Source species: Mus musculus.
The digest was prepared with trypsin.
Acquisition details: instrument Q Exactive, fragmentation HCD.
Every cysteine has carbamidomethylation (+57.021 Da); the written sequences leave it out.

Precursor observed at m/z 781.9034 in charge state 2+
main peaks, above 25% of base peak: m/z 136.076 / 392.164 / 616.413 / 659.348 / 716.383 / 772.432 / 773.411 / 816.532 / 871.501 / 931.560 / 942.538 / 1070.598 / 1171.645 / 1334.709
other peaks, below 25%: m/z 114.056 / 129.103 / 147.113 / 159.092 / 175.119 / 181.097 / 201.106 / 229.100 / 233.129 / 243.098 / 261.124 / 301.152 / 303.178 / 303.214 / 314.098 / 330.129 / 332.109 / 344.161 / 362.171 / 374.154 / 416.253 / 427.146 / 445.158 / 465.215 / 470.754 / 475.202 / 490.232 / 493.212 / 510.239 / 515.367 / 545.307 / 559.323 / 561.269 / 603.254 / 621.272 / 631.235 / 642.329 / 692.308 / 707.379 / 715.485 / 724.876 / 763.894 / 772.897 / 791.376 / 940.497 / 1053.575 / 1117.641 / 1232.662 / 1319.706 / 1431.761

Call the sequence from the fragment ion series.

From precursor m/z 781.9034 and charge 2+, the neutral mass comes to 1561.792 Da.

We read the y series from the C-terminus, starting from water plus a proton (19.018):
y1 175.119: +156.101 = R
y2 303.178: +128.059 = Q
y4 545.307: +242.129 = a gap (could be E + L/I, or K + N, in either order)
y5 659.348: +114.041 = N
y6 772.432: +113.084 = L/I
y7 871.501: +99.069 = V
y8 942.538: +71.037 = A
y9 1070.598: +128.060 = Q
y10 1171.645: +101.047 = T
y11 1334.709: +163.064 = Y
y12 1431.761: +97.052 = P
Gap between the last y ion and the whole peptide (MH+): 131.04 = M

For the b series, read from the N-terminus and start from a proton (1.007):
b2 229.100: +228.093 = a gap (could be D + L/I, or E + V, or M + P, or N + N, in either order)
b3 392.164: +163.064 = Y
b4 493.212: +101.048 = T
b5 621.272: +128.060 = Q
b6 692.308: +71.036 = A
b7 791.376: +99.068 = V

That gives MPYTQAVLN[242.129]QR; these steps do not settle the rest. Each L may be isoleucine.

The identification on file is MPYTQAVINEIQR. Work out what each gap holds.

EI weighs 242.127, for the gap of 242.129.
Whole peptide: calculated 1561.792 Da, measured 1561.792.

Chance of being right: 99%
What each peak is:
imm. Y: 136.076
y1: 175.119
a2: 201.106
b2: 229.100
internal-PY-CO: 233.129
internal-PY: 261.124
internal-TQA: 301.152
y2: 303.178
internal-PYT-H2O: 344.161
internal-PYT: 362.171
b3-H2O: 374.154
b3: 392.164
a4: 465.215
b4-H2O: 475.202
internal-PYTQ: 490.232
b4: 493.212
y4: 545.307
internal-PYTQA: 561.269
b5: 621.272
y5: 659.348
b6: 692.308
y12-H2O++: 707.379
y12++: 716.383
y6: 772.432
parent-H2O++: 772.897
b7: 791.376
y7: 871.501
y8: 942.538
y9-NH3: 1053.575
y9: 1070.598
y10: 1171.645
y11: 1334.709
y12: 1431.761